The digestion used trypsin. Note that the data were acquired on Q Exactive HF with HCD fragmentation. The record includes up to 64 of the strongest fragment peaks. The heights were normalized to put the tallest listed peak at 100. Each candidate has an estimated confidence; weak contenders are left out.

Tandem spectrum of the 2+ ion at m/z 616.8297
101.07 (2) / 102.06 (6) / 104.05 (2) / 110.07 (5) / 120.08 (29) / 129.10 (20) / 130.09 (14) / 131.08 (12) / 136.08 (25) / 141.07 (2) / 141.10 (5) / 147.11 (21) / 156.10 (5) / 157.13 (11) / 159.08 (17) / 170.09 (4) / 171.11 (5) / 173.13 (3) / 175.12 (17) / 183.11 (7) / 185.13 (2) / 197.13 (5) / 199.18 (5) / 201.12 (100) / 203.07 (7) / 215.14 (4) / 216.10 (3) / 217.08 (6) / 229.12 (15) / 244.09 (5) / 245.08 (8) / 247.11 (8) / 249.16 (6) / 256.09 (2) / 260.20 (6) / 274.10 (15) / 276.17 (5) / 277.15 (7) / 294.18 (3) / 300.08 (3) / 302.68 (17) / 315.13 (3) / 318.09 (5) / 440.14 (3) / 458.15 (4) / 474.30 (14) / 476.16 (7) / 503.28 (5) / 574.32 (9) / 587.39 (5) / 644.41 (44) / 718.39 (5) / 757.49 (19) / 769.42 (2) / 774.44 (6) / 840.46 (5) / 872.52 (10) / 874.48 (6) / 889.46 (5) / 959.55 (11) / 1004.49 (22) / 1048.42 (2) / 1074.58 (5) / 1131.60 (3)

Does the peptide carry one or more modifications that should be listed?
Modifications to report: none.

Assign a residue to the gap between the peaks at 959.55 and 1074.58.
Gap 115.03: aspartate (D), residue mass 115.03.

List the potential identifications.
1. TGDSDLGLSIVR - 0.99

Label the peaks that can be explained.
  131.08 a2
  141.07 b2-H2O
  159.08 b2
  175.12 y1
  256.09 b3-H2O
  274.10 b3
  300.08 int(DSD-H2O)
  318.09 int(DSD)
  458.15 b5-H2O
  474.30 y4
  476.16 b5
  587.39 y5
  644.41 y6
  757.49 y7
  872.52 y8
  959.55 y9
  1074.58 y10
  1131.60 y11

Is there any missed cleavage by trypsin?
Zero.

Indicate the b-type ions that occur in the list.
b2, b3 and b5.

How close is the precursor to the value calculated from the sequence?
Calculation gives m/z 616.8277, hence an error of +3.3 ppm.